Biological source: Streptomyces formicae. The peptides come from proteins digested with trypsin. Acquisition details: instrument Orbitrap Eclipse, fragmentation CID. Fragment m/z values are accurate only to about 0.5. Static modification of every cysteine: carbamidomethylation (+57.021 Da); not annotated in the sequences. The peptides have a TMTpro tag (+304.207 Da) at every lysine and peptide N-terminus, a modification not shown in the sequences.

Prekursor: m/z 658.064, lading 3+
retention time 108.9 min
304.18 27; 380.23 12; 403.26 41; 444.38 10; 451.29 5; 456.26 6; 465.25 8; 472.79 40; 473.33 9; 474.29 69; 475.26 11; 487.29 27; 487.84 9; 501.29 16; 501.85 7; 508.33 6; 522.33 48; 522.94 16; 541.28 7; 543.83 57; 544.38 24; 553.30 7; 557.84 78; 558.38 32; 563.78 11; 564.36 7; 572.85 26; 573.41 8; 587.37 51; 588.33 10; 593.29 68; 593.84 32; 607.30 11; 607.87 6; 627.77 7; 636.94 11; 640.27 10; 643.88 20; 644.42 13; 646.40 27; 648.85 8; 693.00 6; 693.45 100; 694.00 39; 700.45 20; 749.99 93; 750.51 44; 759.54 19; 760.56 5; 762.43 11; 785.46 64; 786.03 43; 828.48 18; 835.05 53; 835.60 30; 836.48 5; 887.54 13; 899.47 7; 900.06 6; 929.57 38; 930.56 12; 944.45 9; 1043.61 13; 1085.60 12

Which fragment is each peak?
m/z 693.45: b10^2
m/z 749.99: b11^2
m/z 474.29: y4
m/z 785.46: b12^2
m/z 835.05: b13^2
m/z 587.37: y5
m/z 522.33: b7^2
m/z 403.26: y3
m/z 929.57: y8
m/z 646.40: b3
m/z 304.18: y2
m/z 572.85: b8^2
m/z 700.45: y6
m/z 759.54: b4
m/z 828.48: y7
m/z 1043.61: b7
m/z 887.54: b5
m/z 1085.60: y10
m/z 930.56: y8 iso1
m/z 607.30: y11^2
m/z 636.94: b9^2
m/z 475.26: y4 iso1
m/z 588.33: y5 iso1
m/z 944.45: b6
m/z 465.25: y8^2
m/z 899.47: b14^2
m/z 760.56: b4 iso1

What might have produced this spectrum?
LDLLQGVTQLIAVER
ID confidence: very strong, 99%
Other candidates: none

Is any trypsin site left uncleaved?
None.